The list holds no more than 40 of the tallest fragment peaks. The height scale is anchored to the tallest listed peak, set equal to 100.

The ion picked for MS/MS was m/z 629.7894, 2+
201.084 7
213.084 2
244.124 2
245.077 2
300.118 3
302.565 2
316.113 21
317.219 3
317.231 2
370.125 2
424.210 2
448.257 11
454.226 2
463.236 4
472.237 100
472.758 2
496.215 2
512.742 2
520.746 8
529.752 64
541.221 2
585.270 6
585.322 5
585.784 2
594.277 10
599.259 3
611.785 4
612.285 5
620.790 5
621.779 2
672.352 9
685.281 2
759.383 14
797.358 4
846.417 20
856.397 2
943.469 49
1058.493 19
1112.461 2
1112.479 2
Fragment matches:
  317.219 y3
  448.257 y4
  585.322 y5
  672.352 y6
  759.383 y7
  846.417 y8
  943.469 y9
  472.237 y9^2+
  1058.493 y10
  529.752 y10^2+
  594.277 y11^2+
  201.084 b2
  316.113 b3
  1112.461 b11
  463.236 y9-18^2+
  520.746 y10-18^2+
  585.270 y11-18^2+
  620.790 precursor-18^2+
  245.077 int(ED)
  300.118 int(DPS)
  496.215 int(PSSSH)
ID: AEDPSSSHMGIK [almost certain, 99%]
Modifications: none; Monoisotopic mass: 1257.5660 Da; Error: -1.4 ppm; Matched intensity: 89%; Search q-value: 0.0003; Taxon: Mus musculus

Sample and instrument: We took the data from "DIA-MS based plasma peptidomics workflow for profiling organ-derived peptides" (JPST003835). Origin (species): Mus musculus. Recorded for this sample: material: muscle; extract: endogenous peptide extract. A protease was not used on the sample before the peptides were measured. Which instrument? timsTOF HT.